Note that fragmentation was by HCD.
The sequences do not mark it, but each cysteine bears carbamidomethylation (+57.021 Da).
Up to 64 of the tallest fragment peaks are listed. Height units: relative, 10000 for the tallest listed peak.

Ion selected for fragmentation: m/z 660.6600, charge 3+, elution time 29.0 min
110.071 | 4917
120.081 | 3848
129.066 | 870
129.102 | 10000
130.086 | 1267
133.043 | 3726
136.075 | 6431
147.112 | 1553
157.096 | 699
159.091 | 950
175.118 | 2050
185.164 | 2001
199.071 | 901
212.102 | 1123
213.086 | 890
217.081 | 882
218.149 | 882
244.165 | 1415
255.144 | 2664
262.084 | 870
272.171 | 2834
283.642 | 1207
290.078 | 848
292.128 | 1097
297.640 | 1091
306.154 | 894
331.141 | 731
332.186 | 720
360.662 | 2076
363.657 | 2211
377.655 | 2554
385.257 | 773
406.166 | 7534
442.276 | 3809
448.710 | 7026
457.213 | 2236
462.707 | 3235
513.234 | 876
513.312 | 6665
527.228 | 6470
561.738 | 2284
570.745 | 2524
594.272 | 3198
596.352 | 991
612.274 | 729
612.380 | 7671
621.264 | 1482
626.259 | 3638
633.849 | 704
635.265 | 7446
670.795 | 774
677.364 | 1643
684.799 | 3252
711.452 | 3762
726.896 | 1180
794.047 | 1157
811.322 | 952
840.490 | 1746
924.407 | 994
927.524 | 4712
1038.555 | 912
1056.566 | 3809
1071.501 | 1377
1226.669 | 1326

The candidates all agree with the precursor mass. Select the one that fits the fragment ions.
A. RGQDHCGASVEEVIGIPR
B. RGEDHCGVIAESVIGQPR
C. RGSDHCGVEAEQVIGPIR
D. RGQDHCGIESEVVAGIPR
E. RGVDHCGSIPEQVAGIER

D, sequence RGQDHCGIESEVVAGIPR.

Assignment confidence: 0.99
Annotated peaks: 175.118 [y1]; 272.171 [y2]; 385.257 [y3]; 442.276 [y4]; 513.312 [y5]; 612.380 [y6]; 711.452 [y7]; 840.490 [y8]; 927.524 [y9]; 1056.566 [y10]; 1226.669 [y12]; 457.213 [b4]; 594.272 [b5]; 297.640 [b5++]; 377.655 [b6++]; 811.322 [b7]; 406.166 [b7++]; 924.407 [b8]; 462.707 [b8++]; 527.228 [b9++]; 570.745 [b10++]; 635.265 [b11++]; 684.799 [b12++]; 255.144 [y2-NH3]; 1038.555 [y10-H2O]; 561.738 [b10-H2O++]; 626.259 [b11-H2O++]; 129.066 [int. AG]; 199.071 [int. ES-H2O]; 217.081 [int. ES]; 331.141 [int. CGI]; 110.071 [H immonium]; 133.043 [C(cam) immonium]